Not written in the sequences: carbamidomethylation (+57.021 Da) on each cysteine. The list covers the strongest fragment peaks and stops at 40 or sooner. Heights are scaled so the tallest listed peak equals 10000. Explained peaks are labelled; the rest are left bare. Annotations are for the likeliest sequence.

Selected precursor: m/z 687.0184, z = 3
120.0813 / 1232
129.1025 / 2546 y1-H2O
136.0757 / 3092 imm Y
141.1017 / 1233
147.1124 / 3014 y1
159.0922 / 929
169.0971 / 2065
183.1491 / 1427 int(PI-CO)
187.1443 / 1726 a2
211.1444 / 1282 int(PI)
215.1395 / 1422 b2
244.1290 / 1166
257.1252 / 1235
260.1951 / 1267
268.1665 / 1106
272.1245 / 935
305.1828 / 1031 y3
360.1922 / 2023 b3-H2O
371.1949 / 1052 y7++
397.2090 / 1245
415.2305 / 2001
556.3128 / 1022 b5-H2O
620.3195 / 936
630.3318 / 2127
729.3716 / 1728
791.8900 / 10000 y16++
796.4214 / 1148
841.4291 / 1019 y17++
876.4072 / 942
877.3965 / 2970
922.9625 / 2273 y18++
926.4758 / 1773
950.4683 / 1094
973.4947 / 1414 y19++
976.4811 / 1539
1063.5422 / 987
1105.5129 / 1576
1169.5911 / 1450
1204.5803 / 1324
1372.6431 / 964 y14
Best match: ITYVPITGGTPSMVTVDGTK, carrying a sodium ion in place of a proton (+21.982 Da) at an undetermined site
Match probability: 40%
Alternative assignments: n/a
Precursor neutral mass: 2058.033 Da

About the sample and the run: The sample was obtained from Homo sapiens. Recorded for this sample: material: colon biopsy tissue; clinical group: severe ulcerative colitis; treatment: none (no infliximab history). For digestion, trypsin was used. Mass spectrometer: Orbitrap Exploris 480. Fragmentation method: HCD.